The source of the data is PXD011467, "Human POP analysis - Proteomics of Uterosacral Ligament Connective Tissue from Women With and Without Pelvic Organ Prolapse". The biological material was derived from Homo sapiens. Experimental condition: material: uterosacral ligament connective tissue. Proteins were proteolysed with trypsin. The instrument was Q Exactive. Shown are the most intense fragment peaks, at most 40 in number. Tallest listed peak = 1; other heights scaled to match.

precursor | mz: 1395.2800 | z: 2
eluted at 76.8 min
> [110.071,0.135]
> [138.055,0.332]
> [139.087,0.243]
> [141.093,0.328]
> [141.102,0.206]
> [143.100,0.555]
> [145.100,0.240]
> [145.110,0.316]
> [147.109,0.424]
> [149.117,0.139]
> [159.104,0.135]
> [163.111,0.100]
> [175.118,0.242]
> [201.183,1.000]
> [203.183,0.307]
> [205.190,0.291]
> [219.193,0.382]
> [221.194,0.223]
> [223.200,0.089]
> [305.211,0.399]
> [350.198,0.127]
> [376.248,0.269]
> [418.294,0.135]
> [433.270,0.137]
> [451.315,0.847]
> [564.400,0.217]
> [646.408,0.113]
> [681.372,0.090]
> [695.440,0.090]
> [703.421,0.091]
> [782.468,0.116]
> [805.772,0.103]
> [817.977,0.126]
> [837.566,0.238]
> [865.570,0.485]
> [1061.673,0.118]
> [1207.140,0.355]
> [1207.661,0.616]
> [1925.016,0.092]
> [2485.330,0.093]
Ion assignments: 451.32 -> y1 +K[iTRAQ8plex], 564.40 -> y2 +I, 695.44 -> y3 +M, 782.47 -> y4 +S, 1925.02 -> y14, 1207.66 -> y16++ +GK[iTRAQ8plex], 376.25 -> b1 +[iTRAQ8plex]-A, 433.27 -> b2 +G, 865.57 -> b3 +K[iTRAQ8plex], 703.42 -> b8++, 817.98 -> b10++ +TQ, 837.57 -> a3, 305.21 -> whole tag
ID: [iTRAQ8plex]-AGK[iTRAQ8plex]PVIC[Carbamidomethyl]ATQMLESMIK[iTRAQ8plex] - 90%
Chemical formula: C101[13C]21H213N30[15N]3O33S3; Monoisotopic mass: 2788.5781 Da; Share of listed intensity explained: 35%; Cleavages seen: 9 of 16; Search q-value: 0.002; Species: Homo sapiens; Neutral mass: 2788.545 Da